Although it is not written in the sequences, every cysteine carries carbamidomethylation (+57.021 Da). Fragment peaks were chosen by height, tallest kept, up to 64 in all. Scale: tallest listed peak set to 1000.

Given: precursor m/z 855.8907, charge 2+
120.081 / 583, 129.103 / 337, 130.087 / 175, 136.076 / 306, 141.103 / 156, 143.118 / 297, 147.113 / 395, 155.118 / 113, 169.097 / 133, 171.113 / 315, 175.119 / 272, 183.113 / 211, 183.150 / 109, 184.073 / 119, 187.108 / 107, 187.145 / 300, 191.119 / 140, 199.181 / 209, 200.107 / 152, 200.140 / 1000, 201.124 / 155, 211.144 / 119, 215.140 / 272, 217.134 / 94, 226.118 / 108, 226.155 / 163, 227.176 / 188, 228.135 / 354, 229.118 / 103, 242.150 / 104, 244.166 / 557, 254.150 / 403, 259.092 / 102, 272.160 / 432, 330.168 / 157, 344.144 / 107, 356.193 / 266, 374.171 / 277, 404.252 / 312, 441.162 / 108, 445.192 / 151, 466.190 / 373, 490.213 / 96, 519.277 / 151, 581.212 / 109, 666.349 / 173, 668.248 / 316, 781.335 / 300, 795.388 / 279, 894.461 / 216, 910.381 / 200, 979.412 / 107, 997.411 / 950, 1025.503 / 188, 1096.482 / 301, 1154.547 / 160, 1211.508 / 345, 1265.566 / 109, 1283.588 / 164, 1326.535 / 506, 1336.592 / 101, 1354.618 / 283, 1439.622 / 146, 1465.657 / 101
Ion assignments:
997.411  y8
244.166  a3
1326.535  y11
272.160  b3
254.150  b3-H2O
466.190  y3
1211.508  y10
668.248  y5
171.113  b2
1096.482  y9
781.335  y6
143.118  a2
175.119  y1
910.381  y7
1025.503  b10-H2O
330.168  int. TLD
445.192  int. TLDD
1439.622  y12
581.212  y4
979.412  y8-H2O
344.144  int. LDD
Putative peptide: GLTLDDVSELSDMCR [0.99]
Molecular formula: C68H115N19O28S2; Matched intensity: 42%; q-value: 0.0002; From protein: Putative 1-acyl-sn-glycerol-3-phosphate acyltransferase acl-2 (acl-2, Q22267); Order not fixed by the main ion series: G1-L2, M13-C14
Probable second peptide in the scan: NIQAEEMVEFDSGIK, 2+, precursor 855.41. Ions: y1 147.113, b2 228.135, b3 356.193, y4 404.252, y5 519.277, y6 666.349, y7 795.388, y8 894.461, y10 1154.547, y11 1283.588, y12 1354.618

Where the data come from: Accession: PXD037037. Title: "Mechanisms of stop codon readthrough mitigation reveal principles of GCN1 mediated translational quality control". Organisms in this study: Caenorhabditis elegans and Homo sapiens. Digestion enzyme: trypsin. How were the spectra acquired? On Q Exactive HF, using HCD.